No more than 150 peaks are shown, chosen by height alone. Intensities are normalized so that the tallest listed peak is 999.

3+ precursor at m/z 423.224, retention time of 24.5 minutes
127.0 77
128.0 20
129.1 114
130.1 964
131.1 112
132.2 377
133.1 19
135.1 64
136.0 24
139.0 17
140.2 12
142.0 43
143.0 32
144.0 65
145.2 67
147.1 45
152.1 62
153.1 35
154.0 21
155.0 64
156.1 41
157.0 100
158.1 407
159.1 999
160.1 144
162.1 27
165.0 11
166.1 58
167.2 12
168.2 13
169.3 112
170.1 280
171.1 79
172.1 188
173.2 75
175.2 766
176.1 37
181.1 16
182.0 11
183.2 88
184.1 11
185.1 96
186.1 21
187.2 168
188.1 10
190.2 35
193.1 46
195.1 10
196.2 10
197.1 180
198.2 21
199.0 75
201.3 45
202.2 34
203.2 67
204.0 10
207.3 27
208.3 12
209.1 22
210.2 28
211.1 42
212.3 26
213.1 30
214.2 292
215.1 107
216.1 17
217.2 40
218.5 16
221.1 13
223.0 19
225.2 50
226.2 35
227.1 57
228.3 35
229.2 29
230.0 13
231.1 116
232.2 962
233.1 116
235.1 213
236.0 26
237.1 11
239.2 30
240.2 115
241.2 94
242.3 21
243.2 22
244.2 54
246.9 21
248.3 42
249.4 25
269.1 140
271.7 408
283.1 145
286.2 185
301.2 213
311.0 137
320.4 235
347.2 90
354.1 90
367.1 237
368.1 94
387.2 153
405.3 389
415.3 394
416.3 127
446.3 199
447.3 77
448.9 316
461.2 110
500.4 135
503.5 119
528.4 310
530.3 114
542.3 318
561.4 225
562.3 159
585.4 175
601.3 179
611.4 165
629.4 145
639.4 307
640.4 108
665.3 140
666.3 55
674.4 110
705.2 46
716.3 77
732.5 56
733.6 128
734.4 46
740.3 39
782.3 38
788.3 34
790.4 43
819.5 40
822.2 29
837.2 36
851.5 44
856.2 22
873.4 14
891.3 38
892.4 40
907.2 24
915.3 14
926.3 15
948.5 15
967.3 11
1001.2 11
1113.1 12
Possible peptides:
1. REELTPHMVR 99%
Chemical formula: C53H90N18O16S
Bond coverage: 7 of 9
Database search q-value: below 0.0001
Precursor neutral mass: 1266.650 Da
Annotation:
129.1,a1
175.2,y1
214.2,y5+++
269.1,b2-NH3
271.7,y4++
286.2,b2
320.4,y5++
387.2,a3
405.3,y3
415.3,b3
416.3,b3 isotope
500.4,a4
528.4,b4
542.3,y4
611.4,b5-H2O
629.4,b5
639.4,y5
640.4,y5 isotope

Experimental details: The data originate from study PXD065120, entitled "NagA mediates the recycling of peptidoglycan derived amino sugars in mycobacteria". Sample origin: Mycolicibacterium smegmatis. Conditions of this sample: material: whole cells; medium: Middlebrook 7H9; time: mid-exponential phase (OD600 0.8); genotype: wild type. Proteins were cut into peptides with trypsin. Spectrometer: Orbitrap Fusion. Fragment tolerance: 0.5 m/z.